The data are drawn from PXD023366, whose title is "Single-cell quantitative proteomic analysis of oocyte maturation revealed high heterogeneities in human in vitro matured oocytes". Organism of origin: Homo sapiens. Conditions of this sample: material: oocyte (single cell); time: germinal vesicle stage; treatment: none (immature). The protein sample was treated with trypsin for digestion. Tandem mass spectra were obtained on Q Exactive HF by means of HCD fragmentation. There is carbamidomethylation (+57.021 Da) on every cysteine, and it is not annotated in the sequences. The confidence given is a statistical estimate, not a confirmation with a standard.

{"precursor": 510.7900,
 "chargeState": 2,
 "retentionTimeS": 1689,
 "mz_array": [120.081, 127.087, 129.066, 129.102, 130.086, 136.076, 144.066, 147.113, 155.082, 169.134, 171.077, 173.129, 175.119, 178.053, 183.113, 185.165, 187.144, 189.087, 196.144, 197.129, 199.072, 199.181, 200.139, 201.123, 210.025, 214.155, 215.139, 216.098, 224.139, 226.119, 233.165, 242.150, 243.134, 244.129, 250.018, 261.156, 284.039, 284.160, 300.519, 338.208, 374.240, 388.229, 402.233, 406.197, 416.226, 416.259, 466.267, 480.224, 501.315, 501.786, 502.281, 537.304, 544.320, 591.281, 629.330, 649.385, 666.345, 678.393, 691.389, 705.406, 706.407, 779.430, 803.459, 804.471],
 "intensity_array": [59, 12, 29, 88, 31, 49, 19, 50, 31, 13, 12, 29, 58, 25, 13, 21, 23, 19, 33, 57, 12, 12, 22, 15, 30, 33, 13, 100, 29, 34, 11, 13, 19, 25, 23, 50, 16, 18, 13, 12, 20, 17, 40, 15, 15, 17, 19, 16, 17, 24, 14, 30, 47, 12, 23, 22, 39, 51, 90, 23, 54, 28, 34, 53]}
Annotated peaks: 147.113: y1; 261.156: y2; 374.240: y3; 537.304: y4; 666.345: y5; 779.430: y6; 242.150: b2; 129.102: y1-18; 130.086: y1-17; 244.129: y2-17; 224.139: b2-18; 338.208: b3-17; 466.267: b4-18; 629.330: b5-18; 214.155: a2; 501.786: p-18(2+); 502.281: p-17(2+); 406.197: int IEY; 136.076: Imm-Y
Peptide: QLIEYLNK
Reliability: near certain
Alternative assignments: n/a
Molecular formula: C47H77N11O14
Intensity explained: 31%
Bonds covered: 6 of 7
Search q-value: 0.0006
Protein match: Serine/threonine-protein kinase 31 (STK31, Q9BXU1)
Location: 615-622
Species: Homo sapiens
Residues the ladder does not order: Q1-L2